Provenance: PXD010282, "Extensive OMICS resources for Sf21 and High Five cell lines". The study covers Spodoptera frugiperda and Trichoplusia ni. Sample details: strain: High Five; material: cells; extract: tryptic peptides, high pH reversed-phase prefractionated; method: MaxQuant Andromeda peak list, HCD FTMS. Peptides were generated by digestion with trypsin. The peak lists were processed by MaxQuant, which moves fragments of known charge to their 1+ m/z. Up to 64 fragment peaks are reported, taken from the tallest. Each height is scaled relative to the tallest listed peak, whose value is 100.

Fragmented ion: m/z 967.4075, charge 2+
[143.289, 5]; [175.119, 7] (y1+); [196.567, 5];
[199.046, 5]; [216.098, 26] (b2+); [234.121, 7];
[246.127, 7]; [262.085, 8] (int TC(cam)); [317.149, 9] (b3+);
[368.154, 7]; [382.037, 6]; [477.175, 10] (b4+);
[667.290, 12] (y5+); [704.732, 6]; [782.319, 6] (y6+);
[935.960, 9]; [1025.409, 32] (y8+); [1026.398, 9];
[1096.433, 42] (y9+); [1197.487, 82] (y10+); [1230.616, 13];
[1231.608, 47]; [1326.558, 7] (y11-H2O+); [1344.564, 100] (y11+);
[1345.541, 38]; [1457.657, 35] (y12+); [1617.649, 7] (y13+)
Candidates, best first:
1. TNTC(cam)IFTANEDMETMR (99%)
Modified residues: carbamidomethylation on C4
Formula: C77H124N22O30S3
Precursor mass error: -0.6 ppm
Protein match: Protein krasavietz (LOC113501687, A0A7E5WDD5)
Location: 94-109
Species: Trichoplusia ni
Order not fixed by the main ion series: T1-N2, N9-E10, M12-M15